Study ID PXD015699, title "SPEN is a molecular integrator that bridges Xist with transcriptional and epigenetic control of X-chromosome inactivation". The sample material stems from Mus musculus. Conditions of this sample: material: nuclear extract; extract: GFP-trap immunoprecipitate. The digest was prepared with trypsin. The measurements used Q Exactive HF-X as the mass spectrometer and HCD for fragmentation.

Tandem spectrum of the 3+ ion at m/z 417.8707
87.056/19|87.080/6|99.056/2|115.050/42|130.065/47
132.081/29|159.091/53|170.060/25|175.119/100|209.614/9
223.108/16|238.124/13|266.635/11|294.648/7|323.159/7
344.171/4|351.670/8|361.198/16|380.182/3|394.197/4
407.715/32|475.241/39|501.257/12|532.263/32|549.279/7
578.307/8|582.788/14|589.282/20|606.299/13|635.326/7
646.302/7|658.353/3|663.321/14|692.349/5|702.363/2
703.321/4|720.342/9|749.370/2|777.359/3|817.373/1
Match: NVSCKNCSIQR
Reliability: 65%
Runners-up: none found
Peak identities:
87.056,a1+
175.119,y1+
266.635,b5++
294.648,y5-H2O++
351.670,y6-H2O++
532.263,b5+
589.282,y5-NH3+
606.299,y5+
646.302,b6+
703.321,y6-NH3+
720.342,y6+